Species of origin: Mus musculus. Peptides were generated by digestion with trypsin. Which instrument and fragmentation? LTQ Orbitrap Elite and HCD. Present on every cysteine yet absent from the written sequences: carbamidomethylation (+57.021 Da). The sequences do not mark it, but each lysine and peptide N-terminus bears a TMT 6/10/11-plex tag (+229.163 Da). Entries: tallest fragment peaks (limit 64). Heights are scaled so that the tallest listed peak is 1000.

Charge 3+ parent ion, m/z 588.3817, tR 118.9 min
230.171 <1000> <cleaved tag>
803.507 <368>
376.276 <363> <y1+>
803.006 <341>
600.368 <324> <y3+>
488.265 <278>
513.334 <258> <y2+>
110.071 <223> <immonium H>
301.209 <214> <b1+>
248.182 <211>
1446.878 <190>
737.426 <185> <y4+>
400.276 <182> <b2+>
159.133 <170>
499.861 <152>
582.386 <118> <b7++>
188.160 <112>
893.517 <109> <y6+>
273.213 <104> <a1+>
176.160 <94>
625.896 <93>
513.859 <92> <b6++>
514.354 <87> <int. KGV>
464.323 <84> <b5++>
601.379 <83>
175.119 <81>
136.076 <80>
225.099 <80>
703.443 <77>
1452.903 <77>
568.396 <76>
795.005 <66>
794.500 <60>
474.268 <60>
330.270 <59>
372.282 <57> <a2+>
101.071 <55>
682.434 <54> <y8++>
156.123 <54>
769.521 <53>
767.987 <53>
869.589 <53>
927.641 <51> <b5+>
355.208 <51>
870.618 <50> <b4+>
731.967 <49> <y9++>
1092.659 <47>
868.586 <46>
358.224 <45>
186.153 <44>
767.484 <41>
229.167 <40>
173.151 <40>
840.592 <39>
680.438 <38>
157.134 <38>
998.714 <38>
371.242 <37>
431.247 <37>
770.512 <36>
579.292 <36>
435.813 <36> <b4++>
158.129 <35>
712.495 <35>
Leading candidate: AVLKGVHSHK, 0.99
Matched intensity: 49%
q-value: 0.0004
Order taken from the database: L3-K4